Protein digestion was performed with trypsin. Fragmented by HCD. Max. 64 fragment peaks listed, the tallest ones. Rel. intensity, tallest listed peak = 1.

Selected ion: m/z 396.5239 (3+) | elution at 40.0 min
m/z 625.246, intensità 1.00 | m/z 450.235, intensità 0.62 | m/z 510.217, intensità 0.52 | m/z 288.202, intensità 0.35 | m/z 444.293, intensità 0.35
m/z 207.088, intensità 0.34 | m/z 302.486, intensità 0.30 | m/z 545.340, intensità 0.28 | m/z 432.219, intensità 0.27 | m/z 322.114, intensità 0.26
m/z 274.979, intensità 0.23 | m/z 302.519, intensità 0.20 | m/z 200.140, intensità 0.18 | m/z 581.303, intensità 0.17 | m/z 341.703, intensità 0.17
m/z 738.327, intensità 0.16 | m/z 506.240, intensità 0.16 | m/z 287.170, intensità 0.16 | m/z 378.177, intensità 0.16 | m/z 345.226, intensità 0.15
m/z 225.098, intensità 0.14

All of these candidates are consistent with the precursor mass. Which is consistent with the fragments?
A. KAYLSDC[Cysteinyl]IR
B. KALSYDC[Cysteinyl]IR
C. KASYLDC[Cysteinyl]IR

The answer is KASYLDC[Cysteinyl]IR, option C. Matched b and y fragment ions: 4 for A, 4 for B and 7 for C.

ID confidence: 0.90
Labelled peaks:
625.246 → y4
450.235 → b4
510.217 → y3
288.202 → y2
432.219 → b4-H2O
200.140 → b2
738.327 → y5
287.170 → b3